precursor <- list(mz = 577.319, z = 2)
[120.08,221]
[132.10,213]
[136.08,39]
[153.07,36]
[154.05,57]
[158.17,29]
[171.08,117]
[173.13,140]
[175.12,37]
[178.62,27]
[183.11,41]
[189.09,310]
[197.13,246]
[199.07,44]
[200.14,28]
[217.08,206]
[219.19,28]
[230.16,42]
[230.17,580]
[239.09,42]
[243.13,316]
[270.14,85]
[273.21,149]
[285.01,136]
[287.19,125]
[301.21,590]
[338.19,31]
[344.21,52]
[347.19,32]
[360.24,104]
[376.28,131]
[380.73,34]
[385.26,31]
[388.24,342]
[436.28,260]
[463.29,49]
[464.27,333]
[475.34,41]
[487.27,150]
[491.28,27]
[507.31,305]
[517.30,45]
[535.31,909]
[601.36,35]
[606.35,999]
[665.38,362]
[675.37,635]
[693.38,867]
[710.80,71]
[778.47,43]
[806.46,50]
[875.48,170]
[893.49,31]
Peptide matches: {"[TMT6plex]-GTFASLSEL": "high, 99%"}
Modifications: a TMT 6/10/11-plex tag on the N-terminus
Formula: C49[13C]4H85N10[15N]O17
Matched intensity: 69%
Backbone bonds with an ion: 8 of 8
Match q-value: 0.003
Neutral mass: 1152.623 Da
Termini: one end was not made by the enzyme
Order not shown by the fragments: none
Fragment assignments:
ion	m/z
immonium F	120.08
y1	132.10
int SE-CO	189.09
int SE-H2O	199.07
int SE	217.08
intact tag	230.17
y2-H2O	243.13
b1	287.19
a2	360.24
b2	388.24
a3	507.31
b3-H2O	517.30
b3	535.31
b4	606.35
a5	665.38
b5-H2O	675.37
b5	693.38
a6	778.47
b6	806.46
b7-H2O	875.48
b7	893.49

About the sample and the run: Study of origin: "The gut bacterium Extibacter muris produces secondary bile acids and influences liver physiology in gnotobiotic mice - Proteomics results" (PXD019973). Source organism: Mus musculus. Proteolysis was carried out with trypsin. Instrument: Q Exactive HF.